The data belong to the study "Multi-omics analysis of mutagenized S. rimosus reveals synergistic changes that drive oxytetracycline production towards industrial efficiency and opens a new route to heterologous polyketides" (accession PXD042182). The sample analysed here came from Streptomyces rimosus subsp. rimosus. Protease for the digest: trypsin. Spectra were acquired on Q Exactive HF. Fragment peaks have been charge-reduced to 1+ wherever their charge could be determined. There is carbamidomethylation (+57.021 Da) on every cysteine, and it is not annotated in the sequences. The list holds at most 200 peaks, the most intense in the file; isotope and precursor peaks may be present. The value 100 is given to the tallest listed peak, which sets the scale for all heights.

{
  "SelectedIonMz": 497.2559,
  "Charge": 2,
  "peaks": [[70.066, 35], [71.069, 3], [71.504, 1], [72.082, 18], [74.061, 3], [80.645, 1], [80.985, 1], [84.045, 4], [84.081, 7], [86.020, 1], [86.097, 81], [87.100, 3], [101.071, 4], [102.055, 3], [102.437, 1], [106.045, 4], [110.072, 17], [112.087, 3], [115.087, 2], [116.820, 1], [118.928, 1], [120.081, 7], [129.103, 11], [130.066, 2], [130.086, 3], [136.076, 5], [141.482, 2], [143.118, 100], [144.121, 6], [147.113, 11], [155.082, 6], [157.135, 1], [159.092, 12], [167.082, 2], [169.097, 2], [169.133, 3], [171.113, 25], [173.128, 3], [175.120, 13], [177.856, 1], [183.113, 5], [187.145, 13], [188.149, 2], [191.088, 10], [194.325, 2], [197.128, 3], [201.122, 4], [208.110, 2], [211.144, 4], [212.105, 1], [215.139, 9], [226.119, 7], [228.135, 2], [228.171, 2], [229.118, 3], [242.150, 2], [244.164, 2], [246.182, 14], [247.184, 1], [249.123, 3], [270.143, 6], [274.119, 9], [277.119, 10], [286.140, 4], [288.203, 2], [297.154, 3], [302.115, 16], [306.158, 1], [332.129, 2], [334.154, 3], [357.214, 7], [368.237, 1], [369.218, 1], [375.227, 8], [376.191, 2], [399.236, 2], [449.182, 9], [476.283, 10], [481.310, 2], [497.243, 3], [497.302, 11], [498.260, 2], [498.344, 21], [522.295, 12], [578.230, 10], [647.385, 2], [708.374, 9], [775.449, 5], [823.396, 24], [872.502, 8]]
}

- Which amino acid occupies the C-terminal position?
  K = lysine.

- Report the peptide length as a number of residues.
  8 residues.

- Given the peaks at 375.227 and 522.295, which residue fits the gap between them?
  Observed difference: 147.068. Matching residue: phenylalanine (F). Residue mass: 147.068.

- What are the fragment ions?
  - 143.118: a2
- 86.097: immonium L/I
- 171.113: b2
- 823.396: y6
- 72.082: immonium V
- 302.115: internal DW
- 246.182: y2
- 522.295: y4
- 159.092: immonium W
- 129.103: y1-H2O
- 147.113: y1
- 277.119: internal FE
- 578.230: internal DWFE
- 274.119: internal DW-CO
- 708.374: y5
- 449.182: internal DWF
- 375.227: y3
- 84.081: immonium K-NH3
- 120.081: immonium F
- 357.214: y3-H2O
- 144.121: a2+i
- 286.140: b3
- 84.045: immonium E-H2O
- 201.122: internal LD-CO
- 102.055: immonium E
- 229.118: internal LD
- 87.100: immonium L/I+i
- 130.086: y1-NH3
- 249.123: internal FE-CO
- 334.154: internal WF
- 228.171: y2-H2O
- 376.191: internal FEV
- 247.184: y2+i

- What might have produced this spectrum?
  #1 GLDWFEVK - high, 99%

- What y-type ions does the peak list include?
  y1, y2, y3, y4, y5 and y6.

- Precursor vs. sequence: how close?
  The expected m/z is 497.2556, making the error +0.5 ppm.